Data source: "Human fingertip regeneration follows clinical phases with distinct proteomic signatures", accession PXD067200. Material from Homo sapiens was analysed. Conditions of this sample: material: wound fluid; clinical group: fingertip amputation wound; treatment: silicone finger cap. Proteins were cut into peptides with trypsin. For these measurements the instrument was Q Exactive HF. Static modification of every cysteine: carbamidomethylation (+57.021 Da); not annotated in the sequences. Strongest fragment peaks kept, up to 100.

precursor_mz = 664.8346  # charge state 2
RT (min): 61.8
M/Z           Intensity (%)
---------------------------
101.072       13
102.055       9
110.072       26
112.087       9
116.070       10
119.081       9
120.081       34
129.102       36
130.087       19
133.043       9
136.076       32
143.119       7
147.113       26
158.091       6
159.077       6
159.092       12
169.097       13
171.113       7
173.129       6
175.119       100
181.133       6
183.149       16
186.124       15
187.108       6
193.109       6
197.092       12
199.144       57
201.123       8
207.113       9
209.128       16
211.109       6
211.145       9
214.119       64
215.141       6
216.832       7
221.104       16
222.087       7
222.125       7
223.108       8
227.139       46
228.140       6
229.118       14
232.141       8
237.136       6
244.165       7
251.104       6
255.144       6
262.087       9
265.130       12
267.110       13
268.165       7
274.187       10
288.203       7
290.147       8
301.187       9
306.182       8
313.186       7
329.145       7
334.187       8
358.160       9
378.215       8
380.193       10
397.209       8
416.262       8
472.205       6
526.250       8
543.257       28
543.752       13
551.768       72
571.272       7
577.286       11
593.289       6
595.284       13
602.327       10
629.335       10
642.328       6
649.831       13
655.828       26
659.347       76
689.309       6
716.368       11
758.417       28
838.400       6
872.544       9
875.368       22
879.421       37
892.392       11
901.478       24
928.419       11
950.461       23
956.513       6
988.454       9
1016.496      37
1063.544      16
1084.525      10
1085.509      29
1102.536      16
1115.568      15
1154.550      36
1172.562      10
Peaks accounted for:
102.055	imm. E
112.087	imm. R-17
158.091	y1-17
175.119	y1
199.144	a2
209.128	b2-18
227.139	b2
228.140	b2 isotope
268.165	int PLG
290.147	y2
306.182	b3-18
397.209	int PLGE
526.250	int PLGEE
543.257	y9-17(2+)
551.768	y9(2+)
577.286	y4
595.284	y10(2+)
655.828	precursor-18(2+)
689.309	y5-17
875.368	y7-17
892.392	y7
988.454	y8-17
1084.525	y9-18
1085.509	y9-17
1102.536	y9
1154.550	b10
Interpretation: [+26.0157]-LSPLGEEMRDR (fairly confident)
Modifications: an acetaldehyde adduct on the N-terminus | Calculated mass: 1327.6554 Da | Precursor mass error: -0.6 ppm | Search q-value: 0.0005 | Protein: Apolipoprotein A-I (APOA1, P02647)